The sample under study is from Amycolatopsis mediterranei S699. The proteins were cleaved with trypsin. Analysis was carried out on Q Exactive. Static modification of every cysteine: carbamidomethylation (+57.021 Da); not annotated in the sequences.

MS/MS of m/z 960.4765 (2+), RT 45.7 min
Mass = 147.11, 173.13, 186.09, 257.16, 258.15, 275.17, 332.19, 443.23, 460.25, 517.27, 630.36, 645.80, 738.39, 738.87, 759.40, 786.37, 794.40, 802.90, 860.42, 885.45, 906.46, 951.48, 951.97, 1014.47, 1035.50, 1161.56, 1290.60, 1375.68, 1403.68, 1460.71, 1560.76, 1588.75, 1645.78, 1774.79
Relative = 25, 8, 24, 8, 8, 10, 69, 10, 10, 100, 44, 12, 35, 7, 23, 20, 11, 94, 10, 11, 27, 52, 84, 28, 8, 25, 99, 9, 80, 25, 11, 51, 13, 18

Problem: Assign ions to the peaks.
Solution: 147.11 y1+; 275.17 y2+; 332.19 y3+; 460.25 y4+; 517.27 y5+; 630.36 y6+; 759.40 y7+; 906.46 y8+; 1035.50 y9+; 738.39 y13++; 802.90 y14++; 860.42 y15++; 786.37 b7+; 885.45 b8+; 443.23 b8++; 1014.47 b9+; 1161.56 b10+; 1290.60 b11+; 645.80 b11++; 1403.68 b12+; 1460.71 b13+; 1588.75 b14+; 1645.78 b15+; 257.16 y2-H2O+; 258.15 y2-NH3+; 794.40 y14-NH3++; 173.13 a2+; 1375.68 a12+; 1560.76 a14+; 951.48 parent-H2O++; 951.97 parent-NH3++; 186.09 internal GQ

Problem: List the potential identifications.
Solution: {"SLDEGQRVEFEIGQGQK": "99%"}

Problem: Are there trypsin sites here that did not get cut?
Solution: The chain stayed uncut after R7, which makes 1.